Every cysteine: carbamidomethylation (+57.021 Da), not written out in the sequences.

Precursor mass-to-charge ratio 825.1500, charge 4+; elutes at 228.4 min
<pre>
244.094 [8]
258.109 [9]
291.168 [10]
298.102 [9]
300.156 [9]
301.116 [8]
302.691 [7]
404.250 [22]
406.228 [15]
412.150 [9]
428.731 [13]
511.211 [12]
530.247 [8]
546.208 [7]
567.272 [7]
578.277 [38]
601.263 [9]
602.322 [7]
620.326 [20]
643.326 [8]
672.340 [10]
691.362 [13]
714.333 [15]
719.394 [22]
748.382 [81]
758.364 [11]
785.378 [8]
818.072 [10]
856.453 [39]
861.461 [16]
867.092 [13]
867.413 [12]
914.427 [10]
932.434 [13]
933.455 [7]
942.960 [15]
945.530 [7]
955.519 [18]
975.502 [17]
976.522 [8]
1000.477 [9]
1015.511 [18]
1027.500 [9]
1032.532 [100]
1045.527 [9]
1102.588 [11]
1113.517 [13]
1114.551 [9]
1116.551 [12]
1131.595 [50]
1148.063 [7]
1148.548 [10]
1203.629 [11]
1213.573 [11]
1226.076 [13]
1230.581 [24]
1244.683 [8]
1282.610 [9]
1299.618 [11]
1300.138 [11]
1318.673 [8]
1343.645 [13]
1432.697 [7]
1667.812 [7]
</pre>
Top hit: VAEGENVFGVCHIFASFNDTFVHVTDLSGK at M+1
Match probability: 85%
Molecular formula: C148H218N38O46S; Bond coverage: 15 of 29; Source protein: Small ribosomal subunit protein uS11 (RPS14, P62263); Protein positions: 21-50; Measured neutral mass: 3296.571 Da (M+1 peak); Residues the ladder does not order: V1-E3, G4-V7, G9-V10, C11-I13, F14-F17, T25-D26, S28-K30
Assigned peaks: {"258.109": "int. AEG", "291.168": "y3", "300.156": "b3", "301.116": "int. GEN", "404.250": "y4", "428.731": "y8²⁺", "602.322": "y11²⁺", "620.326": "y6", "719.394": "y7", "856.453": "y8", "942.960": "y17²⁺", "955.519": "y9", "1102.588": "y10", "1148.063": "y20²⁺", "1203.629": "y11", "1226.076": "y22²⁺", "1299.618": "y23²⁺", "1318.673": "y12", "1432.697": "y13"}

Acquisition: The biological source of the sample is Homo sapiens. Sample details: strain: OVISE; material: cultured cells; genotype: ARID1A mutant with tet-inducible wild-type ARID1A; treatment: vehicle (DMSO); time: 96 h; medium: RPMI 1640 with 10% fetal calf serum. Ions fragmented via HCD.